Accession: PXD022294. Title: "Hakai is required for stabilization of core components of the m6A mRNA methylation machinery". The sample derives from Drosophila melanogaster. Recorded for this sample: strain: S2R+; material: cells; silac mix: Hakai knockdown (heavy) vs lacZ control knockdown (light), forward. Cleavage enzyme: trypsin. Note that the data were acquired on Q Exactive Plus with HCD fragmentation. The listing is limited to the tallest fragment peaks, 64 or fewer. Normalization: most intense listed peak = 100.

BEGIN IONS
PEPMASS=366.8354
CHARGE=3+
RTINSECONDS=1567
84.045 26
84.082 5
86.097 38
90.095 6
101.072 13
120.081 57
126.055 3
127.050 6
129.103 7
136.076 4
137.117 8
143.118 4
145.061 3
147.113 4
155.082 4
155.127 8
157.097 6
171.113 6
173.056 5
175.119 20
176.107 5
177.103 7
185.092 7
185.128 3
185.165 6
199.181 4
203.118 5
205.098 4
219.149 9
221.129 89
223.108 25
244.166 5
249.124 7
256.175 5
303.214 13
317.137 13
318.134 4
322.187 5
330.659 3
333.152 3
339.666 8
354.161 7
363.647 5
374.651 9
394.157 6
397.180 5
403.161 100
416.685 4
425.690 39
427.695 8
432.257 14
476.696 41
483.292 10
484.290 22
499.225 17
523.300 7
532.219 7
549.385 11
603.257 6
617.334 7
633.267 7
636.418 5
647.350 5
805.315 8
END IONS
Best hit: TFGDC[+125.0477]EK[+8.0142]R[+10.0083] 80%; or none of these 20%
Measured neutral mass: 1097.484 Da
Assigned peaks:
immonium F 120.081
y1 185.128
a2 221.129
b2 249.124
y4-H2O²⁺ 330.659
y7³⁺ 333.152
y4²⁺ 339.666
y5²⁺ 397.180
b4-H2O 403.161
y6-H2O²⁺ 416.685
y6²⁺ 425.690
y3-H2O 432.257
y7²⁺ 499.225